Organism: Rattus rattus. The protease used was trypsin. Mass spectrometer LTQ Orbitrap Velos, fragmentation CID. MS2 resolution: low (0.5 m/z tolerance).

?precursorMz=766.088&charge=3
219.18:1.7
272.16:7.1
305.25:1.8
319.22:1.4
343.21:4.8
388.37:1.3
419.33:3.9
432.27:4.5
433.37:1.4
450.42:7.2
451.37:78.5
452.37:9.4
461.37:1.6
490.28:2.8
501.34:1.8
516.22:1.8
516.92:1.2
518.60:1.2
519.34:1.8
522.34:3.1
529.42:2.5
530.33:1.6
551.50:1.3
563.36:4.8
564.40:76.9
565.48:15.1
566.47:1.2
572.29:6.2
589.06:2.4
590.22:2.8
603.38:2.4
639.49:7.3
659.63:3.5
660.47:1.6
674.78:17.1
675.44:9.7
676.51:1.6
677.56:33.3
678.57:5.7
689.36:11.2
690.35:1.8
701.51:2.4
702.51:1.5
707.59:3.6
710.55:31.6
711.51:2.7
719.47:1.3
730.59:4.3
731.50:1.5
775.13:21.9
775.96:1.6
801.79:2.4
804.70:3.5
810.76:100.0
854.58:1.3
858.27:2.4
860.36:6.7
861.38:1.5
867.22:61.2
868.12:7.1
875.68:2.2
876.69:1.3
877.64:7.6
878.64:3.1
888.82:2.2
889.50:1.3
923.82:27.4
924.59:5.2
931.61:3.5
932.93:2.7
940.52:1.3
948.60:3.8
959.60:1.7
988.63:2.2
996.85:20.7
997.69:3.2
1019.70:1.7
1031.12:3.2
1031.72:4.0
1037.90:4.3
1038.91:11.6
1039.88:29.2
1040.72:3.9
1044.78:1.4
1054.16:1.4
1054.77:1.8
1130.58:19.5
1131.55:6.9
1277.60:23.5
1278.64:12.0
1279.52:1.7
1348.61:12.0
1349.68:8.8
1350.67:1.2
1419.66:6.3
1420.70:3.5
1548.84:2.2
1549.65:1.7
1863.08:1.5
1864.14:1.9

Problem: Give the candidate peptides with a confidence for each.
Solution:
#1 (ac)-M(ox)ELSAVGERVFAAEALLK(itraq8) [0.99]

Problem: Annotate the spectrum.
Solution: 432.27 (b3), 451.37 (y1), 452.37 (y1+i), 564.40 (y2), 565.48 (y2+i), 572.29 (b5-H2O), 590.22 (b5), 639.49 (b11²⁺), 674.78 (b12²⁺), 677.56 (y3), 678.57 (y3+i), 689.36 (b6), 690.35 (b6+i), 701.51 (b13-H2O²⁺), 710.55 (b13²⁺), 730.59 (y4-H2O), 731.50 (y4-H2O+i), 775.13 (b14²⁺), 804.70 (y12²⁺), 810.76 (b15²⁺), 867.22 (b16²⁺), 877.64 (y5), 878.64 (y5+i), 923.82 (b17²⁺), 931.61 (y6-NH3), 932.93 (y15²⁺), 948.60 (y6), 1130.58 (b10), 1131.55 (b10+i), 1277.60 (b11), 1278.64 (b11+i), 1348.61 (b12), 1349.68 (b12+i), 1419.66 (b13), 1420.70 (b13+i), 1548.84 (b14), 1549.65 (b14+i)

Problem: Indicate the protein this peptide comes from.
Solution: Chromobox 8 (Cbx8, A6HL67, Rattus norvegicus), residues 1 to 18.

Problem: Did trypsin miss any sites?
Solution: The missed-cleavage count is 1, with no cut after R9.

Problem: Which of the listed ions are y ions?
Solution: y1, y2, y3, y5, y6, y12 and y15.